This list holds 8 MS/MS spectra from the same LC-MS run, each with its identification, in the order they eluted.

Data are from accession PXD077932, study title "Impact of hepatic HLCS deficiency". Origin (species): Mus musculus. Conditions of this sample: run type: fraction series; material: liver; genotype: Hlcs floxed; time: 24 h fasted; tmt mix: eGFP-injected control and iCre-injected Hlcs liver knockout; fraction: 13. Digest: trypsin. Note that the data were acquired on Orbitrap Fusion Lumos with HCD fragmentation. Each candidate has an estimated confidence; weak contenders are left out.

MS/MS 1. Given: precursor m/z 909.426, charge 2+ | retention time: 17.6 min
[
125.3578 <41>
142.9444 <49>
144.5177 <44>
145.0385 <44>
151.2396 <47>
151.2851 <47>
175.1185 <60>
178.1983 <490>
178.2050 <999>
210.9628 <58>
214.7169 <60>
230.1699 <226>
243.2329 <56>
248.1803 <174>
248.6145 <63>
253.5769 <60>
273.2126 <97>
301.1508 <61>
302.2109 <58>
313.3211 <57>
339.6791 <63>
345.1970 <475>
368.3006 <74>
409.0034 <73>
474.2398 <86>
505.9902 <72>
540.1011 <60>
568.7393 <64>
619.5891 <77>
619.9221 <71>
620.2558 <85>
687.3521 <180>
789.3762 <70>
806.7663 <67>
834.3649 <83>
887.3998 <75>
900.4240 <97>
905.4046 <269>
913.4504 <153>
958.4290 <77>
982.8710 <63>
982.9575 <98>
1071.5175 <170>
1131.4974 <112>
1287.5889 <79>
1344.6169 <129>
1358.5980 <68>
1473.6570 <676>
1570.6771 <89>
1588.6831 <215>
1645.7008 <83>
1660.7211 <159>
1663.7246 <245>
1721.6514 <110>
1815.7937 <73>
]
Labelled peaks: 175.1185 y1 +R; 687.3521 y6; 913.4504 y8 +PE; 1071.5175 y10 +SA; 1287.5889 y12 +SE; 1344.6169 y13 +G; 1473.6570 y14 +E; 345.1970 b1 +[+229.1629]-N[+0.9840]; 474.2398 b2 +E; 834.3649 b6; 905.4046 b7 +A; 1131.4974 b9 +PE; 887.3998 b7-H2O; 900.4240 precursor-H2O++; 230.1699 whole tag
Shortlist:
1. [+229.1629]-N[+0.9840]EGSESAPEGQAQQR (99%)
From protein: Y-box-binding protein 1 (Ybx1, P62960); Protein positions: 169-183; Precursor neutral mass: 1816.837 Da; Order not shown by the fragments: S4-E5, P8-E9, G10-Q14

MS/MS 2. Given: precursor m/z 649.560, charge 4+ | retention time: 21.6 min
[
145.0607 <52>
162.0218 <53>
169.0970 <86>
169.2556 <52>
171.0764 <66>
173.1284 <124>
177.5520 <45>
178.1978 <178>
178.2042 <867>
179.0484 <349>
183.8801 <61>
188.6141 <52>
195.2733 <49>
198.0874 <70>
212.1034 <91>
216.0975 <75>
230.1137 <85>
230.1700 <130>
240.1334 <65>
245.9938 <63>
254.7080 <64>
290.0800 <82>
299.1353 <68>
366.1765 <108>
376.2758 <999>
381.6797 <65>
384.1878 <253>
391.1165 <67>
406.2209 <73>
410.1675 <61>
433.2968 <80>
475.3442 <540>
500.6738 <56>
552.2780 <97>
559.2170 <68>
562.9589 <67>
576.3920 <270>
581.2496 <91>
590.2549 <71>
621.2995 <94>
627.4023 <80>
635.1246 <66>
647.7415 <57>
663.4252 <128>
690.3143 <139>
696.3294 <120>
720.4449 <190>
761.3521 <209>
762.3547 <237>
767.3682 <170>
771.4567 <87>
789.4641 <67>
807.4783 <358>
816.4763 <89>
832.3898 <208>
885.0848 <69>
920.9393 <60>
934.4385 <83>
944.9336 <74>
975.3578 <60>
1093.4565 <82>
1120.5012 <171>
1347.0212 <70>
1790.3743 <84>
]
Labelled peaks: 376.2758 y1 +K[+229.1629]; 475.3442 y2 +V; 576.3920 y3 +T; 663.4252 y4 +S; 720.4449 y5 +G; 807.4783 y6 +S; 169.0970 b2 +AP; 384.1878 b4 +NT; 552.2780 b6 +PA; 696.3294 b8 +SG; 767.3682 b9 +A; 789.4641 y6-H2O; 366.1765 b4-H2O; 621.2995 b7-H2O; 1093.4565 b13-NH3; 145.0607 int SG; 198.0874 int NT-H2O; 212.1034 int PN; 216.0975 int NT; 230.1137 int QT; 230.1700 whole tag
Shortlist:
1. APNTPASGANGDGSM[+15.9949]SQTQSGSTVK[+229.1629] (90%)
From protein: Protease 1 (P15636); Protein positions: 287-311; Precursor neutral mass: 2594.211 Da; Order not shown by the fragments: A1-P2, N3-T4, P5-A6, S7-G8, N10-Q19

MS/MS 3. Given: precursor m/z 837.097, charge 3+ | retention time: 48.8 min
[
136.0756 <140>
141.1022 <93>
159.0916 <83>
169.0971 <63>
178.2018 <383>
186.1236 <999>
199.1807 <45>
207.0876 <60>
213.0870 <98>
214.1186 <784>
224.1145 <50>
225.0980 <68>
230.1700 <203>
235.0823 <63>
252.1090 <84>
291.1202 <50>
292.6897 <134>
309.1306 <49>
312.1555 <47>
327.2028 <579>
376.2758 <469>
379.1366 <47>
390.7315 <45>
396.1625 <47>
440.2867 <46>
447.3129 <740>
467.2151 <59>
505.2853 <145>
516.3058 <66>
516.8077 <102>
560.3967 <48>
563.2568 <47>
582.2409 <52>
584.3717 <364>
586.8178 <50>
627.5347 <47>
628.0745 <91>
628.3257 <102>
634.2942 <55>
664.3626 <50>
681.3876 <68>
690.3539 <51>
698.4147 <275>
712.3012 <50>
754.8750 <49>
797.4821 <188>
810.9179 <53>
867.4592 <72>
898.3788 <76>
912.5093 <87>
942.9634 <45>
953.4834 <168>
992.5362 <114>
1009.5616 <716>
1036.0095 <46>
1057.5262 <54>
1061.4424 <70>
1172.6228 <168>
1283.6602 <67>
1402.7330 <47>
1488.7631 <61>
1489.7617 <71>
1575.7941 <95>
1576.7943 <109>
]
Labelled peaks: 376.2758 y1 +K[+229.1629]; 447.3129 y2 +A; 584.3717 y3 +H; 292.6897 y3++; 698.4147 y4 +N; 797.4821 y5 +V; 912.5093 y6 +D; 1009.5616 y7 +P; 505.2853 y7++; 1172.6228 y8 +Y; 586.8178 y8++; 1488.7631 y11 +STQ; 1575.7941 y12 +S; 214.1186 b2 +NV; 327.2028 b3 +I; 440.2867 b4 +I; 681.3876 y4-NH3; 390.7315 y5-NH3++; 992.5362 y7-NH3; 1283.6602 y9-NH3; 186.1236 a2; 207.0876 int HS-H2O; 213.0870 int PD; 224.1145 int NH-CO; 225.0980 int HS; 252.1090 int NH; 309.1306 int GNH; 312.1555 int PDV; 396.1625 int GNHS; 563.2568 int PDVNH; 634.2942 int PDVNHA; 136.0756 imm Y; 159.0916 imm W; 230.1700 whole tag; 1489.7617 y11 13C; 1576.7943 y12 13C
Shortlist:
1. NVIIWGNHSSTQYPDVNHAK[+229.1629] (99%)
From protein: Malate dehydrogenase, cytoplasmic (Mdh1, P14152); Protein positions: 180-199; Precursor neutral mass: 2508.269 Da; Order not shown by the fragments: N1-V2, W5-H8, S10-Q12

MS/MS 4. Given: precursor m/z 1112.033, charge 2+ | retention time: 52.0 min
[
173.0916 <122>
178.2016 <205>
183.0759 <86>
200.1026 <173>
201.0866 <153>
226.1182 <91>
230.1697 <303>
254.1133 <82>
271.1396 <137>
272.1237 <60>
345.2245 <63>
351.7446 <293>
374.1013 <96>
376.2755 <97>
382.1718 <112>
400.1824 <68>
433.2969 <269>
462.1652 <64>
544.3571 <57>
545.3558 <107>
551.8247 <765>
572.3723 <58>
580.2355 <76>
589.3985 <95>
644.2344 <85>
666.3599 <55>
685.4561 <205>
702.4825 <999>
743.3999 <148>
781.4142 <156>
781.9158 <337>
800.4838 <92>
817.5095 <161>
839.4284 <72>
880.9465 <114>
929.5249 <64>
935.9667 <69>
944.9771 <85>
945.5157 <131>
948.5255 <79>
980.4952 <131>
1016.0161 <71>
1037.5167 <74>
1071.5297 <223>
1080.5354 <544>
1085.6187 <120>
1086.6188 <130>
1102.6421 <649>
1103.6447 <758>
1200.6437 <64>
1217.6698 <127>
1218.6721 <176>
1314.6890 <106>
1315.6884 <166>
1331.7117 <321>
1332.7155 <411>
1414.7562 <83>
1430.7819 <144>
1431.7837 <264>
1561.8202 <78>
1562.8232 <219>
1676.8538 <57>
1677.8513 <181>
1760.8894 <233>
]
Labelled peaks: 376.2755 y1 +K[+229.1629]; 433.2969 y2 +G; 589.3985 y3 +R; 702.4825 y4 +L; 817.5095 y5 +D; 1102.6421 y8 +GVE; 1217.6698 y9 +D; 1331.7117 y10 +N; 666.3599 y10++; 1430.7819 y11 +V; 1561.8202 y12 +M; 781.4142 y12++; 1676.8538 y13 +D; 201.0866 b2 +EA; 272.1237 b3 +A; 400.1824 b4 +Q; 572.3723 y3-NH3; 685.4561 y4-NH3; 800.4838 y5-NH3; 929.5249 y6-NH3; 1085.6187 y8-NH3; 1200.6437 y9-NH3; 1314.6890 y10-NH3; 183.0759 b2-H2O; 254.1133 b3-H2O; 382.1718 b4-H2O; 644.2344 b6-H2O; 173.0916 a2; 271.1396 int AAQ; 462.1652 int AQM[+15.9949]D; 230.1697 whole tag; 1086.6188 y8-NH3 13C; 1103.6447 y8 13C; 1218.6721 y9 13C; 1315.6884 y10-NH3 13C; 1332.7155 y10 13C
Shortlist:
1. EAAQM[+15.9949]DMVNDGVEDLRGK[+229.1629] (99%)
From protein: Glutathione S-transferase P 1 (Gstp1, P19157); Protein positions: 86-103; Precursor neutral mass: 2222.051 Da; Order not shown by the fragments: E1-A2, G11-E13

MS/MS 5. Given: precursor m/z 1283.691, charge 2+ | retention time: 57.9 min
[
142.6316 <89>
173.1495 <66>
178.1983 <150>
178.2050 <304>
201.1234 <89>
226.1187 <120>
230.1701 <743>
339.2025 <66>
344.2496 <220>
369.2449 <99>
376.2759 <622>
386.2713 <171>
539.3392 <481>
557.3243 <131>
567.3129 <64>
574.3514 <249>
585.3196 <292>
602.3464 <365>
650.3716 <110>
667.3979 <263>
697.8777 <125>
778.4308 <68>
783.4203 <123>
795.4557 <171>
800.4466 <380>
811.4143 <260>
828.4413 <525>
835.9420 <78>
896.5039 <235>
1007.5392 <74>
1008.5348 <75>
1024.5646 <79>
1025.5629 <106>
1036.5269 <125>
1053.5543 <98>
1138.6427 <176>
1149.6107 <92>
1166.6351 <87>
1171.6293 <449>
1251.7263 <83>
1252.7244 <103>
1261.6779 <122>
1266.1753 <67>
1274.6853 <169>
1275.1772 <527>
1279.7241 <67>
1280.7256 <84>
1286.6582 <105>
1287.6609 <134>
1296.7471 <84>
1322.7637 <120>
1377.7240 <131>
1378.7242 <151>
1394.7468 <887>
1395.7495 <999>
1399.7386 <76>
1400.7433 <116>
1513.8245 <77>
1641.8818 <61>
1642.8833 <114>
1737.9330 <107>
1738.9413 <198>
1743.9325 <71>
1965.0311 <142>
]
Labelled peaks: 376.2759 y1 +K[+229.1629]; 539.3392 y2 +Y; 667.3979 y3 +Q; 795.4557 y4 +Q; 896.5039 y5 +T; 1024.5646 y6 +Q; 1171.6293 y7 +F; 1286.6582 y8 +D; 1399.7386 y9 +L; 1737.9330 y12 +PQI; 386.2713 b1 +[+229.1629]-R; 602.3464 b3 +SE; 828.4413 b5 +PE; 1053.5543 b7 +PQ; 1166.6351 b8 +I; 1279.7241 b9 +L; 1394.7468 b10 +D; 697.8777 b10++; 650.3716 y3-NH3; 778.4308 y4-NH3; 1007.5392 y6-NH3; 585.3196 b3-NH3; 811.4143 b5-NH3; 1036.5269 b7-NH3; 1149.6107 b8-NH3; 1377.7240 b10-NH3; 574.3514 a3; 800.4466 a5; 1025.5629 a7; 1138.6427 a8; 1251.7263 a9; 1274.6853 precursor-NH3++; 226.1187 int PQ; 339.2025 int PQI; 567.3129 int PQILD; 230.1701 whole tag; 1008.5348 y6-NH3 13C; 1252.7244 a9 13C; 1275.1772 precursor-NH3++ 13C; 1280.7256 b9 13C; 1287.6609 y8 13C; 1378.7242 b10-NH3 13C; 1395.7495 b10 13C; 1400.7433 y9 13C; 1738.9413 y12 13C
Shortlist:
1. [+229.1629]-RSEPEPQILDFQTQQYK[+229.1629] at M+1 (99%)
Precursor neutral mass: 2565.367 Da (M+1 peak); Order not shown by the fragments: S2-E3, P4-E5, P6-Q7

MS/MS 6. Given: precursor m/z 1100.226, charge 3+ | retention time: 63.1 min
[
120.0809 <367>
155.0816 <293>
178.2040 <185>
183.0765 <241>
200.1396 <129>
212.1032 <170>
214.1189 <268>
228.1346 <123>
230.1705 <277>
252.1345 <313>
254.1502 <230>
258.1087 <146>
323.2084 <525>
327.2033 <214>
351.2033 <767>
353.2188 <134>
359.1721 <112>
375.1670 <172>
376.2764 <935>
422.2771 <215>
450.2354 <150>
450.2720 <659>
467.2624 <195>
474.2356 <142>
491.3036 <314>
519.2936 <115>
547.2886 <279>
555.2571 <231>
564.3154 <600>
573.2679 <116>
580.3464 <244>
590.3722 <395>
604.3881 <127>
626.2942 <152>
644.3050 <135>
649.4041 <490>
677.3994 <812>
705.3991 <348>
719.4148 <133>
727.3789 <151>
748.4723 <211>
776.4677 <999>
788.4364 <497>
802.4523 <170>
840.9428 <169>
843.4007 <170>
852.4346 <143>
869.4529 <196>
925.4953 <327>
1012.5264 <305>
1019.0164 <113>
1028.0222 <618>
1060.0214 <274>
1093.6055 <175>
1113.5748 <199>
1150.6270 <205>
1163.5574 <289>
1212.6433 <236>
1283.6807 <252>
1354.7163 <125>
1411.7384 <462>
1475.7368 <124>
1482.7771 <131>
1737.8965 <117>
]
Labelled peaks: 376.2764 y1 +K[+229.1629]; 491.3036 y2 +D; 590.3722 y3 +V; 705.3991 y4 +D; 852.4346 y5 +M[+15.9949]; 1163.5574 y8 +SSH; 1475.7368 y12; 1060.0214 y19++; 258.1087 b3 +EAG; 788.4364 y5-CH4SO; 925.4953 y6-CH4SO; 1012.5264 y7-CH4SO; 1212.6433 y9-CH4SO; 1283.6807 y10-CH4SO; 1354.7163 y11-CH4SO; 1411.7384 y12-CH4SO; 1482.7771 y13-CH4SO; 1737.8965 y16-CH4SO; 1028.0222 y19-CH4SO++; 183.0765 b2-H2O; 252.1345 int PPG; 254.1502 int PGV; 327.2033 int VNI; 351.2033 int PPGV; 353.2188 int PGVV; 375.1670 int PGYG; 450.2720 int PPGVV; 467.2624 int PGVVN; 564.3154 int PPGVVN; 573.2679 int PGYGPT; 580.3464 int PGVVNI; 120.0809 imm F; 230.1705 whole tag
Shortlist:
1. EAGFPPGVVNIVPGYGPTAGAAISSHM[+15.9949]DVDK[+229.1629] (90%)
From protein: Aldehyde dehydrogenase 1A1 (Aldh1a1, P24549); Protein positions: 211-241; Precursor neutral mass: 3297.656 Da; Order not shown by the fragments: E1-G3, F4-V12, P13-A19, G20-I23, S24-H26

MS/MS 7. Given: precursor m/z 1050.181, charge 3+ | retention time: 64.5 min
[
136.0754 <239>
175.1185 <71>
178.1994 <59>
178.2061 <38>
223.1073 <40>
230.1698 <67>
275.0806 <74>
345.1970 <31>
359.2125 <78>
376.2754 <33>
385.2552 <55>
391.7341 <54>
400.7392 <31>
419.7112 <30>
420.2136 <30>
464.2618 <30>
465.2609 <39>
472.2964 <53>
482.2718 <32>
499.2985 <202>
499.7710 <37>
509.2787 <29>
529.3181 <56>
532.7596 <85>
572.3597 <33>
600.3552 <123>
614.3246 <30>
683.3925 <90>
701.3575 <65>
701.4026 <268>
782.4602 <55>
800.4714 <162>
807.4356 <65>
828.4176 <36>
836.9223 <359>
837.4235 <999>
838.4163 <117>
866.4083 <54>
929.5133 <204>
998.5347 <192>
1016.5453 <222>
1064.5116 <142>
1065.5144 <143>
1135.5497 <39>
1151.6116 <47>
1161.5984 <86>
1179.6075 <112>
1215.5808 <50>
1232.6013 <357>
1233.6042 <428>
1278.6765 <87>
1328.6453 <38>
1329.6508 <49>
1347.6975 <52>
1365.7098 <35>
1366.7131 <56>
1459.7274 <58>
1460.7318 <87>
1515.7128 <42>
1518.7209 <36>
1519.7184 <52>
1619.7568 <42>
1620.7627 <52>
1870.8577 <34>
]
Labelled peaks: 175.1185 y1 +R; 385.2552 y3 +PL; 499.2985 y4 +N; 614.3246 y5 +D; 701.3575 y6 +S; 838.4163 y7 +H; 419.7112 y7++; 1064.5116 y9 +PE; 532.7596 y9++; 1135.5497 y10 +A; 1232.6013 y11 +P; 1459.7274 y14 +GGL; 1619.7568 y15 +C[+57.0215]; 359.2125 b1 +[+229.1629]-E; 472.2964 b2 +L; 529.3181 b3 +G; 600.3552 b4 +A; 701.4026 b5 +T; 800.4714 b6 +V; 929.5133 b7 +E; 1016.5453 b8 +S; 1179.6075 b9 +Y; 1278.6765 b10 +V; 1365.7098 b11 +S; 482.2718 y4-NH3; 1215.5808 y11-NH3; 683.3925 b5-H2O; 782.4602 b6-H2O; 998.5347 b8-H2O; 1161.5984 b9-H2O; 1347.6975 b11-H2O; 572.3597 a4; 1151.6116 a9; 275.0806 int C[+57.0215]GG; 136.0754 imm Y; 230.1698 whole tag; 420.2136 y7++ 13C; 1065.5144 y9 13C; 1233.6042 y11 13C; 1366.7131 b11 13C; 1460.7318 y14 13C; 1620.7627 y15 13C
Shortlist:
1. [+229.1629]-ELGATVESYVSYC[+57.0215]GGLPAPEHSDNPLR at M+1 (99%)
From protein: Alpha-aminoadipic semialdehyde synthase, mitochondrial (Aass, Q99K67); Protein positions: 621-647; Precursor neutral mass: 3147.521 Da (M+1 peak); Order not shown by the fragments: G14-L16, P19-E20, P25-L26

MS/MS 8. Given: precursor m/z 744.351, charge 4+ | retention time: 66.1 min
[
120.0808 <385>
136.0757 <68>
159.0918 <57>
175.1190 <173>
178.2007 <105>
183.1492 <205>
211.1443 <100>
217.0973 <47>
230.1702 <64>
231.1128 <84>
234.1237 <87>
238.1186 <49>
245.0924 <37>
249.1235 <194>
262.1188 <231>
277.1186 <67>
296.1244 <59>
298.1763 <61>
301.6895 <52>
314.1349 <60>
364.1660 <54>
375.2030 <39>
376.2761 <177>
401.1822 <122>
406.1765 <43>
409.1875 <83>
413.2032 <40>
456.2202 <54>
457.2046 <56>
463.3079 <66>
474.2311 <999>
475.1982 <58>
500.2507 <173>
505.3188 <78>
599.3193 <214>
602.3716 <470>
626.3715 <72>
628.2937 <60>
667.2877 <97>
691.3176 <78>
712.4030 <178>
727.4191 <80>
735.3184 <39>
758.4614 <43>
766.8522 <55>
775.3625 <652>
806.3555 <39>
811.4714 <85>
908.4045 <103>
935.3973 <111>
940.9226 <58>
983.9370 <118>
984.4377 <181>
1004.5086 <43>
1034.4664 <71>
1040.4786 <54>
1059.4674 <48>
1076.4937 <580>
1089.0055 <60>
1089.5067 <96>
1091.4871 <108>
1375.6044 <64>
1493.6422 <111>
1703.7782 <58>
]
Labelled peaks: 175.1190 y1 +R; 474.2311 y4 +PSD; 296.1244 y7+++ +C[+57.0215]HD; 691.3176 y11++; 775.3625 y13++ +PA; 983.9370 y17++; 1040.4786 y18++ +L; 1089.0055 y19++ +P; 277.1186 b2 +EF; 456.2202 y4-H2O; 457.2046 y4-NH3; 766.8522 y13-NH3++; 406.1765 b3-H2O; 667.2877 b5-H2O; 249.1235 a2; 298.1763 int PLS; 375.2030 int NFL; 409.1875 int FFN; 628.2937 int PLSSQD; 120.0808 imm F; 984.4377 y17++ 13C; 1089.5067 y19++ 13C
Shortlist:
1. EFFNFLPLSSQDPAPIREC[+57.0215]HDPSDR (90%)
From protein: Propionyl-CoA carboxylase beta chain, mitochondrial (Pccb, Q99MN9); Protein positions: 275-299; Precursor neutral mass: 2973.375 Da; Order not shown by the fragments: E1-F2, F3-L6, S9-D12, P13-A14, P15-E18, C19-D21, P22-D24